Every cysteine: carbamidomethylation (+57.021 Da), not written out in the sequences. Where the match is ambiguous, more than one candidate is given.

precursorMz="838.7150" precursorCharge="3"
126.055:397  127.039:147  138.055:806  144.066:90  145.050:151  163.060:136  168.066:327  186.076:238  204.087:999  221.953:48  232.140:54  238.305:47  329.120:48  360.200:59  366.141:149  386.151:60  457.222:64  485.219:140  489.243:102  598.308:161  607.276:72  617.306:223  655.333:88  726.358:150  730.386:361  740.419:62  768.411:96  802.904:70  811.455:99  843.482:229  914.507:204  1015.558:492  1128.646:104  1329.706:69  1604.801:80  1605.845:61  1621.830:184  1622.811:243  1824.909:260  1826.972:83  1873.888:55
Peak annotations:
y2 232.140
y3 360.200
y4 489.243
y5 617.306
y6 730.386
y7 843.482
y8 914.507
y9 1015.558
y10 1128.646
y12 1329.706
b5 607.276
HexNAc fragment 138.055
HexNAc fragment 144.066
HexNAc-2H2O 168.066
HexNAc-H2O 186.076
HexNAc 204.087
HexHexNAc 366.141
Y0 1621.830
Y1 1824.909
Best candidate: EYSN[+892.3172]ITAILQEQGR
Certainty: fairly confident
Theoretical neutral mass: 2513.1280 Da
Mass error: -1.9 ppm
Share of listed intensity explained: 67%
Measured neutral mass: 2513.123 Da
Residues whose order the peaks leave open: E1-Y2, S3-N4, G13-R14

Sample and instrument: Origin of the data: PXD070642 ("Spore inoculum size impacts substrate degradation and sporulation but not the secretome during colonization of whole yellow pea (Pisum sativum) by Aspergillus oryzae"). The study's record names Lathyrus oleraceus and Aspergillus oryzae RIB40. The protease here was trypsin. These spectra were measured on Orbitrap Exploris 480.